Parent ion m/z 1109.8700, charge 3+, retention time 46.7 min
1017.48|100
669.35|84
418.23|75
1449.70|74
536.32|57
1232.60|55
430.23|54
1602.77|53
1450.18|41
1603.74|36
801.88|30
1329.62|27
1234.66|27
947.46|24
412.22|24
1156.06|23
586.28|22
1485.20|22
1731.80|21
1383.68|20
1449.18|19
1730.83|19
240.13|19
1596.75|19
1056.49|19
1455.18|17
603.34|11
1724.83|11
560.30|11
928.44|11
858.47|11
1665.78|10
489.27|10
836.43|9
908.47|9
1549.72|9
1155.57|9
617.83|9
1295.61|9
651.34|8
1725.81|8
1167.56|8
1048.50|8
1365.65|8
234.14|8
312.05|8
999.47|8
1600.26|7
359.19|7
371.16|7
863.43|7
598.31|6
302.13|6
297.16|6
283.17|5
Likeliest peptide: KTEAPAAPAAQETKSDGAPASDSKPGSSEAAPSSK as its M+1 isotope - more likely than not, 80% or KTEAPAAPAAQ[+0.9840]ETKSDGAPASDSKPGSSEAAPSSK - less likely, 10% or anything else - less likely, 10%
Observed mass: 3326.588 Da (M+1 peak)
Matched peaks (top candidate):
234.14 → y2
240.13 → int(APA)
283.17 → int(KPG)
297.16 → int(GAPA)
302.13 → int(TEA)
359.19 → b3
371.16 → int(PASD)
412.22 → b4-18
418.23 → y4
430.23 → b4
489.27 → y5
560.30 → y6
586.28 → int(PASDSK)
598.31 → b6
651.34 → b7-18
669.35 → b7
801.88 → y17^2
908.47 → b10
999.47 → y11-18
1017.48 → y11
1155.57 → b24^2
1232.60 → y13
1329.62 → y28^2
1449.18 → y31^2
1455.18 → b31^2
1602.77 → y17
1724.83 → b18
1730.83 → y19

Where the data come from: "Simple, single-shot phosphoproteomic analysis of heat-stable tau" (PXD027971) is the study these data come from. Species listed for the study: Macaca mulatta and Rattus norvegicus. Sample details: material: dorsolateral prefrontal cortex; time: 25.3 years of age; age group: aged; extract: heat-stable fraction, total lysate (unenriched). For digestion, trypsin was used. MS/MS acquired on Q Exactive.